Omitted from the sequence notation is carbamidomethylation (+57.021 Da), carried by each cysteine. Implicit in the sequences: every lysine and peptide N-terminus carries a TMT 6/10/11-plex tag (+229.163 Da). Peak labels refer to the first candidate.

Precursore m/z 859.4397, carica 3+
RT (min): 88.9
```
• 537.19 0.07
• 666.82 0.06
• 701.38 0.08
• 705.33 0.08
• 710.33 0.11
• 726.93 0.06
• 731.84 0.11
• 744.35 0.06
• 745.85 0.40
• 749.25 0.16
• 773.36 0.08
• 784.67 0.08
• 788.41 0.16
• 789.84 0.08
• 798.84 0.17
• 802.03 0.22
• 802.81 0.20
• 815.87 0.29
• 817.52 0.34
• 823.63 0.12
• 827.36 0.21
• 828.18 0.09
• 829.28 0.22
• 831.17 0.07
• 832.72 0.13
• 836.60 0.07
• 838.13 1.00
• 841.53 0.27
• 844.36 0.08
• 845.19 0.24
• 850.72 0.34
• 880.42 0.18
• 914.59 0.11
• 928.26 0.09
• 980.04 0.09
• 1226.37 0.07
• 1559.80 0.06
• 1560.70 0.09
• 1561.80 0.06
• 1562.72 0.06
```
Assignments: b4 or b11^2 at 749.25, b12-H2O^2 at 789.84, b12^2 at 798.84, y5 at 817.52, y13-H2O^2 at 827.36, y13^2 at 836.60, b13^2 at 880.42, y14^2 at 914.59
Suggested sequence: FQEDREFSAGTVYPETNK (prob. 60%)
Observed mass: 2575.297 Da

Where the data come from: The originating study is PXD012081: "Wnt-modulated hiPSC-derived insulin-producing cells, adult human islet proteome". Material from Homo sapiens was analysed. Sample details: run type: fraction series; material: hiPSC-derived pancreatic endocrine cells and adult pancreatic islets (mixed in TMT pool); extract: basic pH reversed-phase peptide fraction. Peptides were produced with trypsin as the protease. Fragment spectra were generated by CID and measured on Orbitrap Fusion. Low-resolution MS/MS; allow 0.5 m/z on fragment masses.